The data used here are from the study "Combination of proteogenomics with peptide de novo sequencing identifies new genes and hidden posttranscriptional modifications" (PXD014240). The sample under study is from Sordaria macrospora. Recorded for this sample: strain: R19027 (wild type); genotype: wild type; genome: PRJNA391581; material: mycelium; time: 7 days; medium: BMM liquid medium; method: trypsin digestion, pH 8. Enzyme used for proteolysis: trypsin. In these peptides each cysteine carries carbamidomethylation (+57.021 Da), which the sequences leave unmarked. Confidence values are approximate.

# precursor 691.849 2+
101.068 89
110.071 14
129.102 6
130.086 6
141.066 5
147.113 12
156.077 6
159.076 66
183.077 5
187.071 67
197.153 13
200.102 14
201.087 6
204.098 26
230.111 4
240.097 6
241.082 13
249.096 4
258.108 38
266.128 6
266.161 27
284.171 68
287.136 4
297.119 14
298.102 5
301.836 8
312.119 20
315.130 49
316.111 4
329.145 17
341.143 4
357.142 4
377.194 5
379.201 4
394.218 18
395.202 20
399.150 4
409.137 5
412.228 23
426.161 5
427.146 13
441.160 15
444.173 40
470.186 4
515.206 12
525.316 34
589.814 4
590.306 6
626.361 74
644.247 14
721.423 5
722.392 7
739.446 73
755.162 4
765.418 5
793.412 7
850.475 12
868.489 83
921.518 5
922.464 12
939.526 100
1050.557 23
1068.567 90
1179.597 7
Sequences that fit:
* DAQEAELTLQHK | 99%
Theoretical neutral mass: 1381.6838 Da | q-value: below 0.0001 | Protein: Vacuolar protein sorting-associated protein 17 (SMACR_07366, A0A8S8ZS11)
Assigned peaks: 939.526 -> y8, 1068.567 -> y9, 868.489 -> y7, 626.361 -> y5, 739.446 -> y6, 284.171 -> y2, 187.071 -> b2, 159.076 -> a2, 315.130 -> b3, 444.173 -> b4, 258.108 -> int(QE), 525.316 -> y4, 266.161 -> y2-H2O, 1050.557 -> y9-H2O, 412.228 -> y3, 395.202 -> y3-NH3, 394.218 -> y3-H2O, 329.145 -> int(AQE), 200.102 -> int(AQ), 644.247 -> b6, 297.119 -> b3-H2O, 110.071 -> Imm-H, 427.146 -> b4-NH3, 147.113 -> y1, 850.475 -> y7-H2O, 515.206 -> b5, 1179.597 -> y10-NH3, 130.086 -> y1-NH3, 201.087 -> int(EA), 240.097 -> int(QE-H2O), 590.306 -> y10-NH3(2+), 129.102 -> y1-H2O, 921.518 -> y8-H2O, 298.102 -> b3-NH3, 183.077 -> int(EA-H2O), 426.161 -> b4-H2O, 287.136 -> a3, 589.814 -> y10-H2O(2+), 230.111 -> int(QE-CO)